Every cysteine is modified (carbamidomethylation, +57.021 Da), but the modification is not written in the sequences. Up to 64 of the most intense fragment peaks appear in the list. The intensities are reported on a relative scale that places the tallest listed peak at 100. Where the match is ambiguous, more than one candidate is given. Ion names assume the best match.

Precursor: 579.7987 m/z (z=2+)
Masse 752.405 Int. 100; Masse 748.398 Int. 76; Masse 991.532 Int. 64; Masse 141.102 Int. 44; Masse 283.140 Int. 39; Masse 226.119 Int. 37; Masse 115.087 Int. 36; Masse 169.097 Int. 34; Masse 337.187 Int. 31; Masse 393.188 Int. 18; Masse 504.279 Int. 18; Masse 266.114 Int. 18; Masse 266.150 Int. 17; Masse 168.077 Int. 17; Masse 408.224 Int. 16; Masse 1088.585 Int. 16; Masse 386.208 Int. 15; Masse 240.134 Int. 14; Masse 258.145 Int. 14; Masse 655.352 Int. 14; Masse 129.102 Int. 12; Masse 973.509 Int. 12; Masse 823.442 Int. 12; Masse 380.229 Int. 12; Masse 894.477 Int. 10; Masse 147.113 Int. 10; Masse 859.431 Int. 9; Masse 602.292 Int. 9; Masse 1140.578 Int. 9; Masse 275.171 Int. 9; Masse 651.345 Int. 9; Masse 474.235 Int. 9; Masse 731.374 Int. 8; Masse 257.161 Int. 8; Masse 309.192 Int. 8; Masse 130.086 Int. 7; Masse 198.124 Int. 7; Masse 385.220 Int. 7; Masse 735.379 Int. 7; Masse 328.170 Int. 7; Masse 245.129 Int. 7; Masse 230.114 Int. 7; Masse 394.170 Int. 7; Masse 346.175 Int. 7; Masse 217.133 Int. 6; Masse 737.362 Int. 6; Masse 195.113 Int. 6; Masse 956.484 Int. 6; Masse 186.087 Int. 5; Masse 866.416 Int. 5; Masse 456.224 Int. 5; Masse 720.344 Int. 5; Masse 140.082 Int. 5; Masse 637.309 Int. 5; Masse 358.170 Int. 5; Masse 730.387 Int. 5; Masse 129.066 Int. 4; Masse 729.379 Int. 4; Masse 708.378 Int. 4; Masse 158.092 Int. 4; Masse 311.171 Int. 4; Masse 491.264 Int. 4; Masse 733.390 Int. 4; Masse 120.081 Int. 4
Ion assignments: 147.113 -> y1 | 275.171 -> y2 | 504.279 -> y4 | 651.345 -> y5 | 748.398 -> y6 | 973.509 -> y8 | 186.087 -> b2 | 283.140 -> b3 | 129.102 -> y1-18 | 130.086 -> y1-17 | 257.161 -> y2-18 | 258.145 -> y2-17 | 385.220 -> y3-18 | 386.208 -> y3-17 | 730.387 -> y6-18 | 731.374 -> y6-17 | 859.431 -> y7-17 | 956.484 -> y8-17 | 168.077 -> b2-18 | 266.114 -> b3-17 | 393.188 -> b4-18 | 394.170 -> b4-17 | 637.309 -> b6-18 | 866.416 -> b8-18 | 158.092 -> a2 | 346.175 -> PFT internal | 358.170 -> TQQ internal | 474.235 -> QPFT internal | 602.292 -> PFTQQ internal | 120.081 -> Imm-F
ID: QGPQPFTQQK
Estimated probability: 99%
Formula: C51H79N15O16 | Bond coverage: 7 of 9 | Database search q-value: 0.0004

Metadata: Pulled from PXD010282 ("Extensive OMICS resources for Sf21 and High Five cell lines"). Species listed for the study: Spodoptera frugiperda and Trichoplusia ni. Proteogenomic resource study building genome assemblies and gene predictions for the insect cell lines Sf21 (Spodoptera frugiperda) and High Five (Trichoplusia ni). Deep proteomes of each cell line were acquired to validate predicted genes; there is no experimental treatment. The sample: strain: Sf21; material: cells; extract: tryptic peptides, high pH reversed-phase prefractionated; method: MaxQuant Andromeda peak list, HCD FTMS. Proteolytic enzyme: trypsin. Multiply charged fragments may be listed at their singly charged m/z, since the data were charge-deconvoluted.